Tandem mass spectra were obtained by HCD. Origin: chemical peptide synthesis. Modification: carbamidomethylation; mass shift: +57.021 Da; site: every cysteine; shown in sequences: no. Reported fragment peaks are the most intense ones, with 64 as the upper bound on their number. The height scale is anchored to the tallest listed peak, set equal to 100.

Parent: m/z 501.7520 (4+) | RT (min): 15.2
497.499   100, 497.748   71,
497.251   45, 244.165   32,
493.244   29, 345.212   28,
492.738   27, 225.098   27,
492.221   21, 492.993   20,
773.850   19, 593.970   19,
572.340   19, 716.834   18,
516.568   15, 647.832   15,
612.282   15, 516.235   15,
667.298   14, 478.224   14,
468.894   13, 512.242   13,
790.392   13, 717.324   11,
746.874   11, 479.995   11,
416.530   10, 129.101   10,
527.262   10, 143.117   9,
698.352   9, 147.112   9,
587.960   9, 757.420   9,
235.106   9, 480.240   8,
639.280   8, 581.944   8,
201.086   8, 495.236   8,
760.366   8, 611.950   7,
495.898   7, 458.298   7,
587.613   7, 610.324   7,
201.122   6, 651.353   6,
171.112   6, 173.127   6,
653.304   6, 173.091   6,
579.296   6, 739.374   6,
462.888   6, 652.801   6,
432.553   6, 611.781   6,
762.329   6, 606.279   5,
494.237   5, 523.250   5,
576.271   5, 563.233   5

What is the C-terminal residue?
K, lysine.

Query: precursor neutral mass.
2002.979 Da, calculated as (m/z − 1.00728) × 4.

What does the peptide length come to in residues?
Peptide length = 18 residues.

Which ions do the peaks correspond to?
y1 +K at 147.112, y2 +P at 244.165, y3 +T at 345.212, y4 +I at 458.298, y5 +N at 572.340, y7 +GQ at 757.420, y10^2 +RED at 579.296, y11^2 +H at 647.832, y12^2 +T at 698.352, y13^2 +P at 746.874, y14^2 +S at 790.392, y14^3 at 527.262, y16^3 +SL at 593.970, y17^4 +H at 479.995, b2 +SH at 225.098, b5 +SLS at 512.242, b11^3 at 416.530, b12^2 +G at 652.801, b13^2 +Q at 716.834, b13^3 at 478.224, b14^2 +N at 773.850, b14^3 at 516.235, b16^3 +IT at 587.613, y1-H2O at 129.101, y9-NH3^2 at 492.738, b5-H2O at 494.237, b9-H2O^2 at 493.244, p-H2O^4 at 497.251, p-NH3^4 at 497.499, int. SL-CO at 173.127, int. SL at 201.122, p-NH3^4 13C at 497.748, b14^3 13C at 516.568, b12^2 13C at 653.304

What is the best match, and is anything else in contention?
  SHSLSPTHREDGQNITPK 0.99